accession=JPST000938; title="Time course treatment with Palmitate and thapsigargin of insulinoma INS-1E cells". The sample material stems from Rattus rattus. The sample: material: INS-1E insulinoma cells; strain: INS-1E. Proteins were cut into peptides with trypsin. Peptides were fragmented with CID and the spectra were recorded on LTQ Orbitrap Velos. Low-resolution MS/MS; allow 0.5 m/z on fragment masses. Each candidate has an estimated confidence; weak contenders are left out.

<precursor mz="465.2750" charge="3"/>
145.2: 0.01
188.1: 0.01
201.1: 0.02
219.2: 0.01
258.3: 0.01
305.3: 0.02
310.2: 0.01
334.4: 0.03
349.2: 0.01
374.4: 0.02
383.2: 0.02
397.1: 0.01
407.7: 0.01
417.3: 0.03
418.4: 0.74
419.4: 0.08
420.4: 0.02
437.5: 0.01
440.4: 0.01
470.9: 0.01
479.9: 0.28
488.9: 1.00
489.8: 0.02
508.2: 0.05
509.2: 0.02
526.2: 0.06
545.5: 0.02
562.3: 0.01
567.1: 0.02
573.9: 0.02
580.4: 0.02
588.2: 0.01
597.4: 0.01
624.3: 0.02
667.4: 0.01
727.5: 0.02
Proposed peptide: (itraq8)-IPPDSEK(itraq8) - fairly confident, 85%; alternatively (itraq8)-LPPDSEK(itraq8) - doubtful, 10%
PTMs: an iTRAQ 8-plex tag on the N-terminus and an iTRAQ 8-plex tag on K7
Formula: C48[13C]14H104N14[15N]2O19
Calculated mass: 1392.8074 Da
Cleavages seen: 3 of 6
Stretches of unproven order: P2-D4, E6-K7
Peaks accounted for (best match): 334.4 -> y3 2+; 418.4 -> b1; 419.4 -> b1 iso1; 479.9 -> y6-H2O 2+; 488.9 -> y6 2+; 580.4 -> y2